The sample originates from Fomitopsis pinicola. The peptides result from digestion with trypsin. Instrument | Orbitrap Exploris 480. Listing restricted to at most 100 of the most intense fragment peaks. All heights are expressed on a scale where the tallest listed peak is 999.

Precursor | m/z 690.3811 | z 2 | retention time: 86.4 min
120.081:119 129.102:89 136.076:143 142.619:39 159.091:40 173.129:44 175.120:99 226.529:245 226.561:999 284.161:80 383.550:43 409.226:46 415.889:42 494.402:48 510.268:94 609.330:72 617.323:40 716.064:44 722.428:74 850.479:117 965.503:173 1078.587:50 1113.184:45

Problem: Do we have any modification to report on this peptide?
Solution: No modifications to list.

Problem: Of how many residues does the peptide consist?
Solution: 12 residues long.

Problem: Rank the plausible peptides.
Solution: LSTLDQLVTSFR [0.99]

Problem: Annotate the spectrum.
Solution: 120.081 [imm. F]; 173.129 [a2]; 175.120 [y1]; 284.161 [b3-H2O]; 409.226 [y3]; 510.268 [y4]; 609.330 [y5]; 722.428 [y6]; 850.479 [y7]; 965.503 [y8]; 1078.587 [y9]

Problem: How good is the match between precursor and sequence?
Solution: Theoretical m/z = 690.3801, thus error = +1.5 ppm.

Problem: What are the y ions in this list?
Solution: y1, y3, y4, y5, y6, y7, y8 and y9.

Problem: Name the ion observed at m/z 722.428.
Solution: m/z 722.428 = y6; the last 6 residues (LVTSFR), charge 1+.

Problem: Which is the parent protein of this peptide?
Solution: Piwi domain-containing protein (FOMPIDRAFT_1062015, S8DWH4, Fomitopsis schrenkii), residues 128 to 139.